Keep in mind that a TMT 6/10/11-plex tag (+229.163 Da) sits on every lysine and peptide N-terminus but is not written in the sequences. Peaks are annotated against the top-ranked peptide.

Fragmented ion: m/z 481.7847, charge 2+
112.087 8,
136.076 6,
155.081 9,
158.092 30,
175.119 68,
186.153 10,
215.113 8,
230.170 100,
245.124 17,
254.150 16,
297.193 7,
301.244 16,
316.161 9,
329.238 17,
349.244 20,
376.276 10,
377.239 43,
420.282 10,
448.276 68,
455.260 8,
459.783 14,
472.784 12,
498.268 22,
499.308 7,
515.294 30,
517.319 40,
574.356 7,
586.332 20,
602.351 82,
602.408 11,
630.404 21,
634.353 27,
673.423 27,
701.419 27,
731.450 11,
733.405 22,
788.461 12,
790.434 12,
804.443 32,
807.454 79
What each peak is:
112.087 imm R-NH3
155.081 internal PG
158.092 y1-NH3
175.119 y1
230.170 intact tag
245.124 y2-NH3
254.150 internal PGV
349.244 a1
377.239 b1
420.282 a2
448.276 b2
472.784 precursor-H2O++
498.268 y5-NH3
515.294 y5
574.356 a4
586.332 y6
602.351 b4
673.423 a5
701.419 b5
Peptide call: FAPGVSR
ID confidence: very high
Not ruled out: none close
Modifications: only the fixed ones; Theoretical neutral mass: 961.5548 Da; Mass error: +0.0 ppm; Intensity explained: 62%; Bonds covered: 5 of 6; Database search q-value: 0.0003

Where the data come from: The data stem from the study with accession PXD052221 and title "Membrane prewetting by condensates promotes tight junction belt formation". Sample from Canis lupus familiaris. The sample: strain: MDCK-II. The digestion used trypsin. For these measurements the instrument was Orbitrap Fusion Lumos.